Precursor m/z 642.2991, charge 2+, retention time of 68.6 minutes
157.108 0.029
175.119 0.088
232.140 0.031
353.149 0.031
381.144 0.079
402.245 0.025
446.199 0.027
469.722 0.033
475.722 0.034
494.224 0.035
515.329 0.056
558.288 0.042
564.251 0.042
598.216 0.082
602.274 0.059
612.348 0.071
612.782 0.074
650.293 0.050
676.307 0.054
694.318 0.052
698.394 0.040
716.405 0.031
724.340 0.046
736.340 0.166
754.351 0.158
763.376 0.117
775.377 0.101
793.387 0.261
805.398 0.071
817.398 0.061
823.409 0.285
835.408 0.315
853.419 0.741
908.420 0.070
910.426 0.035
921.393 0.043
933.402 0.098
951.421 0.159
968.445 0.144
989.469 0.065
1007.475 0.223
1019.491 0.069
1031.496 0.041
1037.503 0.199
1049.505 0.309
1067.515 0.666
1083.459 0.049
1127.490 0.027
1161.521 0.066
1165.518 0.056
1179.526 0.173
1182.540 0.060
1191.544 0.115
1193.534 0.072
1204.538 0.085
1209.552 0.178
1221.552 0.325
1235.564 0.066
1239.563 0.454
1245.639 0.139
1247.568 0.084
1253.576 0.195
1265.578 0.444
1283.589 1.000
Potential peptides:
#1 TDVDVSNLGIGR + a calcium ion in place of two protons (+37.947 Da) (site open) - 0.90
Protein match: Cytosol aminopeptidase (g.23098, A0A1B6G7K8)
Identified fragments:
  1283.589 parent
  1067.515 y10
  1049.505 y10-H2O
  951.421 y9-NH3
  968.445 y9
  175.119 y1
  612.348 y6-NH3
  1182.540 y11
  1165.518 y11-NH3
  515.329 y5
  698.394 y7-H2O
  475.722 y9-H2O^2
  232.140 y2
  716.405 y7
  157.108 y1-H2O
  402.245 y4

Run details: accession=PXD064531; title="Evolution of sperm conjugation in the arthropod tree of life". Sample conditions: organism: Cuerna striata; material: spermatostyles (pooled from several males); extract: SDS-PAGE gel slice, in-gel tryptic digest; fraction: gel slice 3. Enzymatic digestion was performed using trypsin. Measurements were performed with Orbitrap Fusion Lumos as the instrument.